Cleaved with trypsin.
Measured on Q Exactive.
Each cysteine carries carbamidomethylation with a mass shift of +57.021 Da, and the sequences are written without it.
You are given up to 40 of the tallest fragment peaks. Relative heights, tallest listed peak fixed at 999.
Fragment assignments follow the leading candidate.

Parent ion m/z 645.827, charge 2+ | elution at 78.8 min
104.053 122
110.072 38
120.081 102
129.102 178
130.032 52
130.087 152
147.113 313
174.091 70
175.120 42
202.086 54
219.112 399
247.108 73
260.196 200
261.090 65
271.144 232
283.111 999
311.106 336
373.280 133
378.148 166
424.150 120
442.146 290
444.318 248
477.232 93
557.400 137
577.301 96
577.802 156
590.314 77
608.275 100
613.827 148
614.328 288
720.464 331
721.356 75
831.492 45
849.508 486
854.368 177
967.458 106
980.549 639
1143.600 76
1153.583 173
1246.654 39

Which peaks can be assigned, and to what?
{"147.113": "y1+ +K", "260.196": "y2+ +I", "373.280": "y3+ +L", "444.318": "y4+ +A", "557.400": "y5+ +L", "720.464": "y6+ +Y", "849.508": "y7+ +E", "980.549": "y8+ +M", "1143.600": "y9+ +Y", "311.106": "b2+ +M(+15.99)Y", "442.146": "b3+ +M", "129.102": "y1-H2O+", "130.087": "y1-NH3+", "831.492": "y7-H2O+", "247.108": "b2-CH4SO+", "378.148": "b3-CH4SO+", "854.368": "b7-CH4SO+", "967.458": "b8-CH4SO+", "283.111": "a2+", "613.827": "parent-CH4SO++", "261.090": "ME internal", "424.150": "YME internal", "477.232": "EYLA internal", "104.053": "Imm-M"}

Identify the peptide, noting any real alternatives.
1) M(+15.99)YMEYLALIK, 0.99

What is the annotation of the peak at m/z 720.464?
The ion at m/z 720.464 is y6+, corresponding to the last 6 residues (YLALIK), charge 1+.

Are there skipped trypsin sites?
Missed sites: 0.